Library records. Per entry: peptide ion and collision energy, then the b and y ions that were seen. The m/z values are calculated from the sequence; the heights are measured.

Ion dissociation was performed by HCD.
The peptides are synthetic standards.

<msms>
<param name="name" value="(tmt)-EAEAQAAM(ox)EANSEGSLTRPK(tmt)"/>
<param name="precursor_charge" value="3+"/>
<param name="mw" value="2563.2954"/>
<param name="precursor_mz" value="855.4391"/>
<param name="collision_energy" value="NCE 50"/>
<mz>359.213 376.276 422.284 430.250 473.328 494.311 559.292 629.430 630.330 758.388 829.425 843.561 900.462 930.593 987.615 1116.657 1203.689 1317.732 1388.770</mz>
<int>48.0 15.0 1.0 36.0 57.0 3.0 100.0 1.0 54.0 44.0 17.0 2.0 8.0 1.0 7.0 2.0 2.0 1.0 1.0</int>
<label>"b1" "y1" "y5 2+" "b2" "y2" "y7 2+" "b3" "y3" "b4" "b5" "b6" "y5" "b7" "y6" "y7" "y8" "y9" "y10" "y11"</label>
</msms>

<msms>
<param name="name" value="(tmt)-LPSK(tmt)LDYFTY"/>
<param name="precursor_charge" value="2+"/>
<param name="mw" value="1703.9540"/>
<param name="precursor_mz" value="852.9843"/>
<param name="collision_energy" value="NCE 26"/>
<mz>283.129 343.254 499.344 556.858 638.389 681.861 711.924 762.447 884.597 1112.708 1265.661 1275.771 1362.714 1422.840</mz>
<int>3.0 52.0 5.0 100.0 19.0 9.0 48.0 49.0 1.0 3.0 2.0 2.0 42.0 1.0</int>
<label>"y2" "b1" "b5 2+" "b6 2+" "b7 2+" "y9 2+" "b8 2+" "b9 2+" "b4" "b6" "y8" "b7" "y9" "b8"</label>
</msms>

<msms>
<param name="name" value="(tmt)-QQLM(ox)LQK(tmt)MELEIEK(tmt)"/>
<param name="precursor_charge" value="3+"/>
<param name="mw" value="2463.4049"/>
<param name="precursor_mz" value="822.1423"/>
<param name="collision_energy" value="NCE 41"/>
<mz>358.229 376.276 486.287 505.318 599.371 618.402 672.907 738.428 739.439 746.407 747.445 802.949 803.468 859.491 860.010 860.529 987.549 989.572 1120.612 1477.870</mz>
<int>98.0 100.0 97.0 46.0 53.0 47.0 3.0 3.0 10.0 13.0 30.0 3.0 12.0 13.0 12.0 38.0 5.0 21.0 19.0 2.0</int>
<label>"b1" "y1" "b2" "y2" "b3" "y3" "b7 2+" "b8 2+" "y8 2+" "b4" "y4" "b9 2+" "y9 2+" "b5" "y10 2+" "y5" "b6" "y6" "y7" "y8"</label>
</msms>

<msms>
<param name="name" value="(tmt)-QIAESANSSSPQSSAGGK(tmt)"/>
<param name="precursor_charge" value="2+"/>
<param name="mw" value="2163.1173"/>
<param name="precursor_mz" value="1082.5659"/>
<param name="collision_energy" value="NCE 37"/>
<mz>358.229 376.276 433.297 471.313 490.319 542.350 561.356 648.388 671.393 735.420 758.425 829.462 943.505 960.531 1030.537 1047.563 1117.569 1134.595 1204.601 1221.627 1335.670 1406.707 1493.739</mz>
<int>100.0 22.0 23.0 56.0 43.0 41.0 27.0 25.0 49.0 33.0 29.0 21.0 23.0 69.0 12.0 22.0 15.0 9.0 17.0 12.0 7.0 7.0 8.0</int>
<label>"b1" "y1" "y2" "b2" "y3" "b3" "y4" "y5" "b4" "y6" "b5" "b6" "b7" "y8" "b8" "y9" "b9" "y10" "b10" "y11" "y12" "y13" "y14"</label>
</msms>

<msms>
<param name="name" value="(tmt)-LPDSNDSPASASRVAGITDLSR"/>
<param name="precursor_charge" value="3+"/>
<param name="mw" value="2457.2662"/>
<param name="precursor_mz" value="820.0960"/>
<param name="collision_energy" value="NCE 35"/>
<mz>175.119 343.254 375.235 555.334 750.910 761.415 764.384 794.426 832.452 851.940 871.436 931.521 952.477 958.468 1009.991 1042.526 1058.517 1126.558 1142.585 1213.590</mz>
<int>20.8 70.8 54.2 25.0 8.3 8.3 4.2 95.8 12.5 4.2 37.5 12.5 54.2 16.7 4.2 45.8 100.0 4.2 8.3 8.3</int>
<label>"y1" "b1" "y3" "b3" "y15 2+" "y7" "b13 2+" "y16 2+" "y8" "y17 2+" "b6" "y9" "y19 2+" "b7" "y20 2+" "b19 2+" "y21 2+" "b9" "b21 2+" "b10"</label>
</msms>

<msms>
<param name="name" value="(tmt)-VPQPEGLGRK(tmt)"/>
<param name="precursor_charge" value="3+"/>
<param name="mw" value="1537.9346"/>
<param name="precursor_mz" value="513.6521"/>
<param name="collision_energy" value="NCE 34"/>
<mz>329.239 376.276 380.256 493.303 554.350 557.333 582.340 605.859 780.445 837.467 985.599</mz>
<int>35.0 8.0 32.0 10.0 15.0 1.0 4.0 100.0 6.0 3.0 6.0</int>
<label>"b1" "y1" "y5 2+" "y7 2+" "b3" "y8 2+" "b9 2+" "y9 2+" "b5" "b6" "y7"</label>
</msms>